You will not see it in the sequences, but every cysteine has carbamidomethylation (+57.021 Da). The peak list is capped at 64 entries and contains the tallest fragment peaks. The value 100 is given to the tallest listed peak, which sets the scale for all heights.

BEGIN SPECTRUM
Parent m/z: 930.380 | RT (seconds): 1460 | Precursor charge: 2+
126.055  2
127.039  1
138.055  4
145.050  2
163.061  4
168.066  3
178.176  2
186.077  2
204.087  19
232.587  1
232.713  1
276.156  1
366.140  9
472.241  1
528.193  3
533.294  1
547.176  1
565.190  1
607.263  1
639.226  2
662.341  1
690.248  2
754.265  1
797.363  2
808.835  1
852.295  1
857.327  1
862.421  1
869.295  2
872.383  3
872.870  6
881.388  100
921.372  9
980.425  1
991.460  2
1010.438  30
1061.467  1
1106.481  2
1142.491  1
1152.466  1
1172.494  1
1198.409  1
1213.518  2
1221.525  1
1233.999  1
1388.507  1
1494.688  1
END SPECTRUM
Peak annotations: y2 +EK at 276.156 | y4 +KE at 533.294 | y5 +E at 662.341 | y7 +AE at 862.421 | y8 +E at 991.460 | y9 +D at 1106.481 | y10 +D at 1221.525 | y11 +S[Phospho] at 1388.507 | y14++ +KEV at 872.870 | b4 at 472.241 | b6 +S[Phospho]D at 754.265 | b7 +D at 869.295 | b10 +EAE at 1198.409 | b14++ at 857.327 | p-H3PO4++ at 881.388 | p-H2O++ at 921.372
Best candidate: DKEVS[Phospho]DDEAEEKEEK
Est. probability: 0.98
Matched intensity: 55%
Protein: Heat shock protein HSP 90-alpha (Hsp90aa1, P07901)
Taxon: Mus musculus
Residues whose order the peaks leave open: K2-V4, A9-E10, K12-E13

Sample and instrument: Digestion protease: trypsin. Fragmentation: HCD; instrument: Orbitrap Fusion Lumos.